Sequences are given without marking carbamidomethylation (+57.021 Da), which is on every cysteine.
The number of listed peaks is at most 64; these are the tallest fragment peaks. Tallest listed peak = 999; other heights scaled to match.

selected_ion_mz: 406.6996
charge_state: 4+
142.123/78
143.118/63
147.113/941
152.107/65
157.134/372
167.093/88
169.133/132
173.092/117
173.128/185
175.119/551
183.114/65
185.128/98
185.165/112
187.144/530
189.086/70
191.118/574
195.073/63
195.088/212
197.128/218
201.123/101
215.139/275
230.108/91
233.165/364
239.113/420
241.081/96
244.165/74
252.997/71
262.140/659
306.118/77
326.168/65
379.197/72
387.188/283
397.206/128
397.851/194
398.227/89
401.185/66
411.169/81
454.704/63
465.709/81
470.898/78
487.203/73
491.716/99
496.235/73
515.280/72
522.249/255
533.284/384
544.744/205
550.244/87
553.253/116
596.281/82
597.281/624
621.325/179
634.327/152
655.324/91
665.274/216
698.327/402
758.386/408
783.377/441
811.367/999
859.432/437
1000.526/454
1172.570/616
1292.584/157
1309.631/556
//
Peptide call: AFLTHGAESPHVDDK
Estimated confidence: 90%
Modifications: none; Chemical formula: C71H106N20O24; Theoretical neutral mass: 1622.7689 Da; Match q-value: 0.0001; Precursor neutral mass: 1622.769 Da; Order not shown by the fragments: A1-L3, H5-V12
Explained peaks: y1 (147.113), y3^2+ (189.086), a2 (191.118), y4-NH3^2+ (230.108), y2 (262.140), y11^3+ (397.851), y8-H2O^2+ (454.704), y12 (1292.584)

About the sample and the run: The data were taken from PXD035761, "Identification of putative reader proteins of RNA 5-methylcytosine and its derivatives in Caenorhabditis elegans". Sample source (organism): Caenorhabditis elegans. Proteolytic enzyme: trypsin. Instrument | Q Exactive. Fragment peaks have been charge-reduced to 1+ wherever their charge could be determined.